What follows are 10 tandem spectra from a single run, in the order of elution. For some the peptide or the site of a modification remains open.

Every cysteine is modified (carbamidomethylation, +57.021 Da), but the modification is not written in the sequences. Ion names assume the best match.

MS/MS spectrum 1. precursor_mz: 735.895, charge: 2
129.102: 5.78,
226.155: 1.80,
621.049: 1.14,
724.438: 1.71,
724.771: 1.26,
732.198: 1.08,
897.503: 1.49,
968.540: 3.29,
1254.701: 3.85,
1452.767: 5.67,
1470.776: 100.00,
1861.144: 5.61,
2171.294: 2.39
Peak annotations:
897.503 → y8
968.540 → y9
1254.701 → y12
129.102 → y1-H2O
1470.776 → precursor
Proposed peptide: SEGTKAVTKYTSAK
P(correct): 0.60

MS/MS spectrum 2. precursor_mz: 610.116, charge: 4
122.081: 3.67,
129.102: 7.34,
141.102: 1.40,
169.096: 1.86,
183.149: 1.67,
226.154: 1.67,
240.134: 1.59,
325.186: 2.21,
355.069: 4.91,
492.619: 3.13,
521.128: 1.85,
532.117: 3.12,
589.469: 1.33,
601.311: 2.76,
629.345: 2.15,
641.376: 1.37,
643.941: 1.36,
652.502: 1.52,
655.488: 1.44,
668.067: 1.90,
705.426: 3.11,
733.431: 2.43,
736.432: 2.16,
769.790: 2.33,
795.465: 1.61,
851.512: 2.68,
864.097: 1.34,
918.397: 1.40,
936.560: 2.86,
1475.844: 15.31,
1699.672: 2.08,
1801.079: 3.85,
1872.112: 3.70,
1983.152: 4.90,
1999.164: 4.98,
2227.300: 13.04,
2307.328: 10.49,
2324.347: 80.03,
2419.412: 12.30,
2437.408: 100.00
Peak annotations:
1475.844 → y13
492.619 → y13^3+
851.512 → y15^2+
1801.079 → y16
1872.112 → y17
936.560 → y17^2+
2227.300 → y20
2324.347 → y21
325.186 → b3
736.432 → b7
129.102 → y1-H2O
1983.152 → y18-NH3
2307.328 → y21-NH3
183.149 → a2
226.154 → int. PK
Proposed peptide: LPNIQAVLLPKKTESHHKAKGK
P(correct): 0.90
Calculated mass: 2436.4329 Da

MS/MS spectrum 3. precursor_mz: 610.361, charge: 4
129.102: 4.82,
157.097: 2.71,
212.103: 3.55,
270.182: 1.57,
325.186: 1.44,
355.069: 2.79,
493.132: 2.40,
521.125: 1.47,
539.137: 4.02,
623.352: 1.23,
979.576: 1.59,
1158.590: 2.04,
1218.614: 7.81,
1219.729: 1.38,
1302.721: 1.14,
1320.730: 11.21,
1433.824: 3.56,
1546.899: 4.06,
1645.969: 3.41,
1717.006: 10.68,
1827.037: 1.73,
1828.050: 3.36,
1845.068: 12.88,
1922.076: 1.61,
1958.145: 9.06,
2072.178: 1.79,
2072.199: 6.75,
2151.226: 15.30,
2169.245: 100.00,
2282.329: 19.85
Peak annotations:
1320.730 → y11
1433.824 → y12
1546.899 → y13
1645.969 → y14
1717.006 → y15
1845.068 → y16
1958.145 → y17
979.576 → y17^2+
2072.199 → y18
2169.245 → y19
2282.329 → y20
157.097 → b2
270.182 → b3
1302.721 → y11-H2O
1827.037 → y16-H2O
1828.050 → y16-NH3
2151.226 → y19-H2O
129.102 → a2
212.103 → int. PN
325.186 → int. LPN
623.352 → int. PNIQAV
Proposed peptide: GVLPNIQAVLLPKKTESHHKTK
P(correct): 0.90
Calculated mass: 2437.4169 Da

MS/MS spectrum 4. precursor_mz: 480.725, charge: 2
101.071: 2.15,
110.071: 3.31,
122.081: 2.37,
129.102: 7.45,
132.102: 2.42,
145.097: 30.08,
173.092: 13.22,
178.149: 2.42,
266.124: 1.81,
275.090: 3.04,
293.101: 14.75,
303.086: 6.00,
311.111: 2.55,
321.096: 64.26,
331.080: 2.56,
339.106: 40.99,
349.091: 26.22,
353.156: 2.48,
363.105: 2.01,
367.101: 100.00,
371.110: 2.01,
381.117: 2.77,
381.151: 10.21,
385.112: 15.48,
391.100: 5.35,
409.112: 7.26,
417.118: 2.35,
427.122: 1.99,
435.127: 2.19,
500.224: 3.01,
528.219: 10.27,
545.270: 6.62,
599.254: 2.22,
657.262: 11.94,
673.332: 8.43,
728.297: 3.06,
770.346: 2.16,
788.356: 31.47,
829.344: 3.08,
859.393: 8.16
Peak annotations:
132.102 → y1
545.270 → y4
673.332 → y6
788.356 → y7
859.393 → y8
173.092 → b2
829.344 → b8
770.346 → y7-H2O
145.097 → a2
266.124 → int. GAH
381.151 → int. DGAH
110.071 → imm H
Proposed peptide: TADGAHFEL
P(correct): 0.99
Calculated mass: 959.4349 Da

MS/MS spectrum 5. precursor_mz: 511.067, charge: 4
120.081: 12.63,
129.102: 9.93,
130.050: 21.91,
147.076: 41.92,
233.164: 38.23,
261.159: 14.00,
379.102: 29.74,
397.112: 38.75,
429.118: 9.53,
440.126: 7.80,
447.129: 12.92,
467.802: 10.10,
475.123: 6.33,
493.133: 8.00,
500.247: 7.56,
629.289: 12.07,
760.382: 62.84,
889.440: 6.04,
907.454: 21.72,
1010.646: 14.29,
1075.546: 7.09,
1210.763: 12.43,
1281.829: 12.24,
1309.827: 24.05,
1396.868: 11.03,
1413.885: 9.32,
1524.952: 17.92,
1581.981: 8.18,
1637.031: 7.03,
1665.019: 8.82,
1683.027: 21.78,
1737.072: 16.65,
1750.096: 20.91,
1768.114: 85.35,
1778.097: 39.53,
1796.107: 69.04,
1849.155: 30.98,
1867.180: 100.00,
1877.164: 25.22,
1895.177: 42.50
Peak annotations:
147.076 → y1
1010.646 → b9
1210.763 → b11
1309.827 → b12
1396.868 → b13
1524.952 → b14
1581.981 → b15
1683.027 → b16
1796.107 → b17
1895.177 → b18
130.050 → y1-NH3
1665.019 → b16-H2O
1778.097 → b17-H2O
1877.164 → b18-H2O
1281.829 → a12
1768.114 → a17
1867.180 → a18
Proposed peptide: NSRIKLGLKSLVSKGTLVQ
P(correct): 0.50
Alternatives: NSRIKLGIKSLVSKGTLVQ [0.50]
These differ only by I and L, which have the same mass.

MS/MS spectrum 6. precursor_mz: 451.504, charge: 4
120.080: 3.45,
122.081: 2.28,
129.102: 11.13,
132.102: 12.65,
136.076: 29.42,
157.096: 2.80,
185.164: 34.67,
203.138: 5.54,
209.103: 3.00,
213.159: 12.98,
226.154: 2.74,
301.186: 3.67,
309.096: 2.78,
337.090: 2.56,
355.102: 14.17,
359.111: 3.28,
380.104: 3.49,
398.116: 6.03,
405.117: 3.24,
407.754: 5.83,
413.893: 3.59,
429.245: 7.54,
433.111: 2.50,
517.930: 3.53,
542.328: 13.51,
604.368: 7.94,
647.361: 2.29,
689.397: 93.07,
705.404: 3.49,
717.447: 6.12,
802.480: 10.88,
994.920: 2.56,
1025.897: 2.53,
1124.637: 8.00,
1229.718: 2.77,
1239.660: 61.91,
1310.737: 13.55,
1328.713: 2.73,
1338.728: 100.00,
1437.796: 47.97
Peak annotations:
132.102 → y1
203.138 → y2
209.103 → b2
1124.637 → b10
1239.660 → b11
413.893 → b11^3+
1338.728 → b12
1437.796 → b13
604.368 → b5-NH3
1310.737 → a12
136.076 → imm Y
Proposed peptide: HAKRKTVTAMDVVYAL
P(correct): 0.90
Calculated mass: 1801.9873 Da

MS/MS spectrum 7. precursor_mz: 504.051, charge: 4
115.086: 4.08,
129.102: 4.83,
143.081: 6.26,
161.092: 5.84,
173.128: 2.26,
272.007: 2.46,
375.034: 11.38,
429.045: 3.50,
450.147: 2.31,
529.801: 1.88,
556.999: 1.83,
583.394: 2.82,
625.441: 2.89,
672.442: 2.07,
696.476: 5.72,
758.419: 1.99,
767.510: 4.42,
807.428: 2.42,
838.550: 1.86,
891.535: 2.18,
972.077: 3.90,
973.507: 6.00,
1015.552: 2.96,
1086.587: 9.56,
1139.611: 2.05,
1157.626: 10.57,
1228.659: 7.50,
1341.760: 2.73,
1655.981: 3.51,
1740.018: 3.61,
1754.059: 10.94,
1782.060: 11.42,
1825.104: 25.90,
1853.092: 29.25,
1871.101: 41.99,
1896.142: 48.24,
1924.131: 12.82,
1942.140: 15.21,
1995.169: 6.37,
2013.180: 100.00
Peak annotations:
161.092 → y2
672.442 → y7
1655.981 → y17
1871.101 → y19
1942.140 → y20
143.081 → b2
973.507 → b10
1086.587 → b11
1157.626 → b12
1228.659 → b13
1341.760 → b14
556.999 → b17^3+
1782.060 → b18
891.535 → b18^2+
1853.092 → b19
1924.131 → b20
1139.611 → b12-H2O
115.086 → a2
1754.059 → a18
1825.104 → a19
1896.142 → a20
2013.180 → precursor
Proposed peptide: AASKERSGVSLAALKKALAAA
P(correct): 0.99
Calculated mass: 2012.1742 Da

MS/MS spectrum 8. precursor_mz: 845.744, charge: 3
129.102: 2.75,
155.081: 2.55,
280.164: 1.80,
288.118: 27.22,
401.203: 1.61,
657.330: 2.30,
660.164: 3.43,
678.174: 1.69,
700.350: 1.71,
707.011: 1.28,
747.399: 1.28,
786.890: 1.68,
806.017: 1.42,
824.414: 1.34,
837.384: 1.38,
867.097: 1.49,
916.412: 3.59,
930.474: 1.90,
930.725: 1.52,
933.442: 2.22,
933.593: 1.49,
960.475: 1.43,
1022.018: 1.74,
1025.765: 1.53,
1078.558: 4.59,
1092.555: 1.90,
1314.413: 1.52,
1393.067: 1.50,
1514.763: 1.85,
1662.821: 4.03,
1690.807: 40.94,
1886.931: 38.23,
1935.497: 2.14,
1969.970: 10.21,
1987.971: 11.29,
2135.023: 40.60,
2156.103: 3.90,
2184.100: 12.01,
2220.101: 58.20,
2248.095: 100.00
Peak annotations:
288.118 → y3
401.203 → y4
916.412 → b9
700.350 → b13^2+
1690.807 → b16
1886.931 → b18
1987.971 → b19
2135.023 → b20
2248.095 → b21
837.384 → b16-NH3^2+
1969.970 → b19-H2O
2184.100 → b21-CH4SO
1662.821 → a16
2220.101 → a21
155.081 → int. PG
Proposed peptide: AASRSQAEDVRVEGSFPVTM[+15.9949]LPGD
P(correct): 0.90
Calculated mass: 2534.2071 Da

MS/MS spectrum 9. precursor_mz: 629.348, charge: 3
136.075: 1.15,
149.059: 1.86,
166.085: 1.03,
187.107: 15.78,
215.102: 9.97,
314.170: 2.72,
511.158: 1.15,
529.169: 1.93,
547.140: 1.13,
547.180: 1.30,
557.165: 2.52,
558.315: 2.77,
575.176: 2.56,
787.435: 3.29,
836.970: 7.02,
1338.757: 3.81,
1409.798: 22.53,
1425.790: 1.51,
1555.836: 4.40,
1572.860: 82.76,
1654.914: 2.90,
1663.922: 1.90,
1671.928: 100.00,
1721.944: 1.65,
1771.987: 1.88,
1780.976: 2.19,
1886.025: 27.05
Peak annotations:
166.085 → y1
1338.757 → y11
1409.798 → y12
1572.860 → y13
1671.928 → y14
215.102 → b2
314.170 → b3
1663.922 → b14
1555.836 → y13-NH3
1654.914 → y14-NH3
187.107 → a2
1886.025 → precursor
136.075 → imm Y
Proposed peptide: DVVYALKRQGRTLYGF
P(correct): 0.90
Calculated mass: 1885.0210 Da

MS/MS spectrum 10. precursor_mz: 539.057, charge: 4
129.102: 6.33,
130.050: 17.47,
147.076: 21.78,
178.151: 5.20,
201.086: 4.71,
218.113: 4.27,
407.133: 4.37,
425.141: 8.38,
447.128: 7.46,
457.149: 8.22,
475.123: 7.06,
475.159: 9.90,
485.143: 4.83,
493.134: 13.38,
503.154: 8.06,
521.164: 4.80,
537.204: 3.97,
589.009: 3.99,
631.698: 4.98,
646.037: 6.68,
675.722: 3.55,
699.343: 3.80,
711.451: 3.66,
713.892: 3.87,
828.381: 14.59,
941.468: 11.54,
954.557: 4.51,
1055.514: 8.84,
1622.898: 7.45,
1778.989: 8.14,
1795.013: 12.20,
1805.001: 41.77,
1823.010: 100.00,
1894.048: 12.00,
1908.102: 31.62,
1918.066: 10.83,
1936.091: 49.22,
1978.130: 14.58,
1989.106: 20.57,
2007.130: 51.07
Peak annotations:
147.076 → y1
218.113 → y2
699.343 → b6
828.381 → b7
941.468 → b8
1055.514 → b9
1622.898 → b14
1823.010 → b16
1936.091 → b17
646.037 → b17^3+
2007.130 → b18
130.050 → y1-NH3
201.086 → y2-NH3
1805.001 → b16-H2O
1989.106 → b18-H2O
1795.013 → a16
1908.102 → a17
Proposed peptide: AIRNDEELNKLLGRVTIAQ
P(correct): 0.90
Calculated mass: 2152.1964 Da

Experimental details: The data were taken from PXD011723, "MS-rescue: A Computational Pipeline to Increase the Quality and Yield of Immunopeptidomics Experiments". Source organism: Homo sapiens. Recorded for this sample: strain: Jurkat; material: cells; health: T-cell acute lymphoblastic leukemia; treatment: lysis with sodium deoxycholate; dose: 0.25% (w/v); extract: HLA class I immunoprecipitation (W6/32); fraction: pooled odd fractions. The peptides were analyzed without enzymatic digestion. Acquisition instrument: Orbitrap Fusion Lumos.